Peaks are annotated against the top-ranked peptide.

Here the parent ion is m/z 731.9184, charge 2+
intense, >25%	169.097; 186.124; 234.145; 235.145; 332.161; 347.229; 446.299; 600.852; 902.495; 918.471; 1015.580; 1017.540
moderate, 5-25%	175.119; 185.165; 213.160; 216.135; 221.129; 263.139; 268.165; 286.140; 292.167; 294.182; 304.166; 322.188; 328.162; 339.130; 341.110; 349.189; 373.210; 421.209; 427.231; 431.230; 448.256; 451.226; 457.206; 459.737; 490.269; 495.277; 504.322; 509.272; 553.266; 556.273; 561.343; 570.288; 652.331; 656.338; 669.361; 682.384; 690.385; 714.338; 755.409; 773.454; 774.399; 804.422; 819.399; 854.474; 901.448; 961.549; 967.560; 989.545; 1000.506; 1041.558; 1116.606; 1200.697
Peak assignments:
234.145 → y2
347.229 → y3
446.299 → y4
773.454 → y7
902.495 → y8
1015.580 → y9
1200.697 → y10
600.852 → y10^2
682.384 → y11^2
263.139 → b2
448.256 → b3
561.343 → b4
690.385 → b5
804.422 → b6
918.471 → b7
459.737 → b7^2
1017.540 → b8
509.272 → b8^2
1116.606 → b9
216.135 → y2-H2O
431.230 → b3-NH3
901.448 → b7-NH3
451.226 → b7-NH3^2
1000.506 → b8-NH3
235.145 → a2
989.545 → a8
185.165 → internal VL-CO
213.160 → internal VL
328.162 → internal NNV
349.189 → internal YK(+57.02)
427.231 → internal NNVV
457.206 → internal ENNV
Peptide: VYK(+57.02)LENNVVLSK, 0.90
Modified residues: carbamidomethylation on K3; Formula: C66H111N17O20; Calculated mass: 1461.8191 Da; Precursor mass error: +2.1 ppm; Bond coverage: 10 of 11; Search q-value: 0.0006; Neutral mass: 1461.822 Da

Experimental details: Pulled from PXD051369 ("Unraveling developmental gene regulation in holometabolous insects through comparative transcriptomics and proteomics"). Organism(s): Bombyx mori. Sample details: material: whole animal; time: egg, freshly laid (white); stage: egg. The proteins were cleaved with trypsin. The spectra come from Orbitrap Exploris 480, and fragmentation was by HCD.